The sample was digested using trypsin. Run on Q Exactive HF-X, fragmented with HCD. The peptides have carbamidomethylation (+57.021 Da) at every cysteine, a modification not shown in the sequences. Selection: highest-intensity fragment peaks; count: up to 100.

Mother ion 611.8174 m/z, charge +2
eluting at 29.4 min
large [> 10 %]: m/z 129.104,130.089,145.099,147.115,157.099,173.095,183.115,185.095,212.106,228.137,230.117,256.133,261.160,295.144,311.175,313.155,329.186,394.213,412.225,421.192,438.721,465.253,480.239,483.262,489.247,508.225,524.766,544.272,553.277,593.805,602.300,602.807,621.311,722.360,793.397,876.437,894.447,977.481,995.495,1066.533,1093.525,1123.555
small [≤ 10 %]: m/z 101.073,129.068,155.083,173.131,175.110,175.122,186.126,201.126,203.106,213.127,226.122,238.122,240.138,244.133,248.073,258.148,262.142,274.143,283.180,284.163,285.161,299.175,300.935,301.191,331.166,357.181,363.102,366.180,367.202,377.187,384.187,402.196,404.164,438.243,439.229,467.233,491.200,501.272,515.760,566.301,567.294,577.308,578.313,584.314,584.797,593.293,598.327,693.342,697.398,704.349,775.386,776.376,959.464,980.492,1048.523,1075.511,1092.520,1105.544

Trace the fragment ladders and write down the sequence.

The 2+ precursor at m/z 611.8174 corresponds to a neutral mass of 1221.620 Da.

y series (read from the C-terminus; start 19.018, water plus a proton):
y1 147.115: +128.097 = K
y2 261.160: +114.045 = N
y3 421.192: +160.032 = C(+57.02)
y4 508.225: +87.033 = S
y5 621.311: +113.086 = L/I
y6 722.360: +101.049 = T
y7 793.397: +71.037 = A
y8 894.447: +101.050 = T
y9 995.495: +101.048 = T
y10 1066.533: +71.038 = A
y11 1123.555: +57.022 = G
The whole peptide (MH+) lies 99.07 above the last y ion, matching V

b series (read from the N-terminus; start 1.007, a proton):
b? 157.099: +156.092 = a mass that would fit R, or G + V
b? 228.137: +71.038 = A
b? 329.186: +101.049 = T
b? 501.272: +172.086 = a mass that would fit A + T

matched_peptide = VGATTATLSCNK; calculated_mass = 1221.602 Da. The mass differences alone cannot distinguish L from I.

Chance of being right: 99%
Peaks accounted for: {"101.073": "internal GA-CO", "129.068": "internal GA", "129.104": "a(2)", "130.089": "y(1)-NH3", "145.099": "internal AT-CO", "147.115": "y(1)", "155.083": "internal AT-H2O", "157.099": "b(2)", "173.095": "internal AT", "173.131": "internal LS-CO", "175.110": "internal TT-CO", "183.115": "internal LS-H2O", "185.095": "internal TT-H2O", "201.126": "internal LS", "203.106": "internal TT", "212.106": "internal GAT-H2O", "228.137": "b(3)", "230.117": "internal GAT", "244.133": "y(2)-NH3", "248.073": "internal SC", "256.133": "internal ATT-H2O", "261.160": "y(2)", "274.143": "internal ATT", "301.191": "a(4)", "311.175": "b(4)-H2O", "329.186": "b(4)", "331.166": "internal GATT", "404.164": "y(3)-NH3", "412.225": "b(5)-H2O", "421.192": "y(3)", "438.721": "y(8)-H2O++", "483.262": "b(6)-H2O", "489.247": "y(9)-H2O++", "491.200": "y(4)-NH3", "501.272": "b(6)", "508.225": "y(4)", "524.766": "y(10)-H2O++", "553.277": "y(11)-H2O++", "584.314": "b(7)-H2O", "602.807": "parent-H2O++", "621.311": "y(5)", "697.398": "b(8)-H2O", "704.349": "y(6)-H2O", "722.360": "y(6)", "775.386": "y(7)-H2O", "776.376": "y(7)-NH3", "793.397": "y(7)", "876.437": "y(8)-H2O", "894.447": "y(8)", "977.481": "y(9)-H2O", "995.495": "y(9)", "1048.523": "y(10)-H2O", "1066.533": "y(10)", "1105.544": "y(11)-H2O", "1123.555": "y(11)"}